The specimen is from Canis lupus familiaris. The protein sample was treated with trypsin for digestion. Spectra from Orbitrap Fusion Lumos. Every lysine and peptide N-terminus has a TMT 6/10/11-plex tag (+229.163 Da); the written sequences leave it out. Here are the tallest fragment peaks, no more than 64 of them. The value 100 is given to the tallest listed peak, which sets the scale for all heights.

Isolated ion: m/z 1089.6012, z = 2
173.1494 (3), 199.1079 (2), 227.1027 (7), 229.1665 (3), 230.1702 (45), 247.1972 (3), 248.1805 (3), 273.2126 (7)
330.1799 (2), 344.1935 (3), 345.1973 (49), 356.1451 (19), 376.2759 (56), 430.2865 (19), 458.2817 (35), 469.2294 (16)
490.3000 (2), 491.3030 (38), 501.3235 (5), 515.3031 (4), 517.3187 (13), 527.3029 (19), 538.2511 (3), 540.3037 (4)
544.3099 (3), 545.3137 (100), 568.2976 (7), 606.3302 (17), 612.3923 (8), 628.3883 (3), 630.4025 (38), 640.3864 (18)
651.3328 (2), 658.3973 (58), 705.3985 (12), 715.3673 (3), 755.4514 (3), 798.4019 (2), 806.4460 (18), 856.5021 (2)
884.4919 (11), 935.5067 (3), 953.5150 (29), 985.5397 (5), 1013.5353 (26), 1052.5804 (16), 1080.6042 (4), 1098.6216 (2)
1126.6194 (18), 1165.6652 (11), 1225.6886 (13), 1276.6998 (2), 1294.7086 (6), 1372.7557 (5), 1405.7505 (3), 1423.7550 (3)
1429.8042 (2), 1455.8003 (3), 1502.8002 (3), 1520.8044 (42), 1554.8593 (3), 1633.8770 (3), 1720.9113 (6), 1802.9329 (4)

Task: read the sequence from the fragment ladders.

Precursor at m/z 1089.6012 and 2+, hence neutral mass 2177.188 Da.

Reading from the C-terminal end, the y series starts at water plus a proton (19.018):
y1 376.2759: +357.2581 = K(+229.16)
y2 491.3030: +115.0271 = D
y3 606.3302: +115.0272 = D
y4 705.3985: +99.0683 = V
y5 806.4460: +101.0475 = T
y6 953.5150: +147.0690 = F
y7 1052.5804: +99.0654 = V
y8 1165.6652: +113.0848 = L/I
y9 1294.7086: +129.0434 = E
y10 1423.7550: +129.0464 = E
y11 1520.8044: +97.0494 = P
y12 1633.8770: +113.0726 = L/I
y13 1720.9113: +87.0343 = S
End of the y ladder to MH+: 457.28 = a gap that may be D + L/I, or E + V, after taking off the terminal +229.16 (this step gives no order)

b series from the N-terminal end, starting value H+ (1.007):
b1 345.1973: +344.1900 = D with the terminal +229.16
b2 458.2817: +113.0844 = L/I
b3 545.3137: +87.0320 = S
b4 658.3973: +113.0836 = L/I
b5 755.4514: +97.0541 = P
b6 884.4919: +129.0405 = E
b7 1013.5353: +129.0434 = E
b8 1126.6194: +113.0841 = L/I
b9 1225.6886: +99.0692 = V
b10 1372.7557: +147.0671 = F
b? 1802.9329: +430.1772 = an unread stretch
Gap from the last b ion to MH+ - H2O: 357.25 = K(+229.16)

This spectrum was matched to DISLPEELVFTVDDK, which has a computed mass of 2177.187 Da. Telling L from I takes more than these masses.

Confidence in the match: 0.99
Identified fragments: PE-CO internal = 199.1079, PE internal = 227.1027, intact tag = 230.1702, b1 = 345.1973, PEE internal = 356.1451, y1 = 376.2759, a2 = 430.2865, b2 = 458.2817, LPEE internal = 469.2294, y2 = 491.3030, a3 = 517.3187, b3-H2O = 527.3029, b3 = 545.3137, PEELV internal = 568.2976, y3 = 606.3302, a4 = 630.4025, b4-H2O = 640.3864, b4 = 658.3973, y4 = 705.3985, PEELVF internal = 715.3673, b5 = 755.4514, y5 = 806.4460, a6 = 856.5021, b6 = 884.4919, y6-H2O = 935.5067, y6 = 953.5150, a7 = 985.5397, b7 = 1013.5353, y7 = 1052.5804, p-H2O 2+ = 1080.6042, a8 = 1098.6216, b8 = 1126.6194, y8 = 1165.6652, b9 = 1225.6886, y9-H2O = 1276.6998, y9 = 1294.7086, b10 = 1372.7557, y10-H2O = 1405.7505, y10 = 1423.7550, b11-H2O = 1455.8003, y11-H2O = 1502.8002, y11 = 1520.8044, b12-H2O = 1554.8593, y12 = 1633.8770, y13 = 1720.9113, b14 = 1802.9329